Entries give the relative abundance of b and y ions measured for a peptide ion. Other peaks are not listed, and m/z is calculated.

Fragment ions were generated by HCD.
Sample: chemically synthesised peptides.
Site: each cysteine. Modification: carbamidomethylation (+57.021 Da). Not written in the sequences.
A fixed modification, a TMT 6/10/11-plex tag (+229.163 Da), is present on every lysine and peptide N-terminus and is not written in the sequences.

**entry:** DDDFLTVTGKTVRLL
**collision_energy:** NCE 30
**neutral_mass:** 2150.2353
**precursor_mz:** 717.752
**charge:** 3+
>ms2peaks
• 132.102,80 <y1>
• 245.186,120 <y2>
• 345.197,550 <b1>
• 460.224,380 <b2>
• 558.869,120 <y8^2+>
• 575.251,780 <b3>
• 608.403,160 <y9^2+>
• 658.927,200 <y10^2+>
• 722.319,350 <b4>
• 775.927,210 <b10^2+>
• 789.003,1000 <y12^2+>
• 826.451,200 <b11^2+>
• 835.404,210 <b5>
• 846.516,160 <y13^2+>
• 904.030,180 <y14^2+>
• 936.451,200 <b6>
• 1116.730,160 <y8>

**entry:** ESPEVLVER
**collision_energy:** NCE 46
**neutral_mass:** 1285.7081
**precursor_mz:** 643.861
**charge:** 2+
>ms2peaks
• 175.119,1000 <y1>
• 258.661,20 <y4^2+>
• 304.162,110 <y2>
• 359.213,470 <b1>
• 403.230,70 <y3>
• 421.243,20 <y7^2+>
• 446.245,460 <b2>
• 516.314,80 <y4>
• 543.298,30 <b3>
• 615.382,150 <y5>
• 672.340,1000 <b4>
• 744.425,90 <y6>
• 771.409,350 <b5>
• 841.478,80 <y7>
• 884.493,80 <b6>
• 928.510,80 <y8>

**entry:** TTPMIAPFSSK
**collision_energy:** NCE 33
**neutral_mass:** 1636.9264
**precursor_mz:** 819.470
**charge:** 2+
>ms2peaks
• 331.218,630 <b1>
• 376.276,380 <y1>
• 397.734,30 <y5^2+>
• 432.266,840 <b2>
• 463.308,180 <y2>
• 550.340,200 <y3>
• 603.841,30 <y9^2+>
• 654.365,20 <y10^2+>
• 660.359,300 <b4>
• 697.408,50 <y4>
• 773.443,370 <b5>
• 794.461,1000 <y5>
• 844.480,370 <b6>
• 865.498,440 <y6>
• 978.582,90 <y7>
• 1088.601,20 <b8>
• 1109.623,20 <y8>
• 1175.633,10 <b9>
• 1206.675,300 <y9>
• 1262.665,20 <b10>
• 1307.723,70 <y10>

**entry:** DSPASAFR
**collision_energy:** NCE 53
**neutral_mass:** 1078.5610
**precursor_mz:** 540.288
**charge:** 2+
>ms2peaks
• 175.119,1000 <y1>
• 322.187,100 <y2>
• 345.197,600 <b1>
• 368.193,20 <y7^2+>
• 393.224,50 <y3>
• 432.229,660 <b2>
• 480.257,50 <y4>
• 529.282,50 <b3>
• 551.294,30 <y5>
• 600.319,250 <b4>
• 648.346,50 <y6>
• 687.351,160 <b5>
• 735.378,150 <y7>
• 758.388,20 <b6>

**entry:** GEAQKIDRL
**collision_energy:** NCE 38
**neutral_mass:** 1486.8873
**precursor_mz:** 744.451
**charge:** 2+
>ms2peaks
• 287.192,90 <b1>
• 288.203,1000 <y2>
• 403.230,60 <y3>
• 416.234,240 <b2>
• 486.798,80 <b5^2+>
• 487.271,70 <b3>
• 501.319,10 <y6^2+>
• 516.314,40 <y4>
• 536.837,120 <y7^2+>
• 543.340,60 <b6^2+>
• 600.853,530 <b7^2+>
• 601.359,300 <y8^2+>
• 615.330,80 <b4>
• 678.904,350 <b8^2+>
• 873.572,30 <y5>
• 972.588,40 <b5>
• 1001.630,20 <y6>
• 1072.668,90 <y7>
• 1085.672,30 <b6>
• 1200.699,290 <b7>
• 1201.710,220 <y8>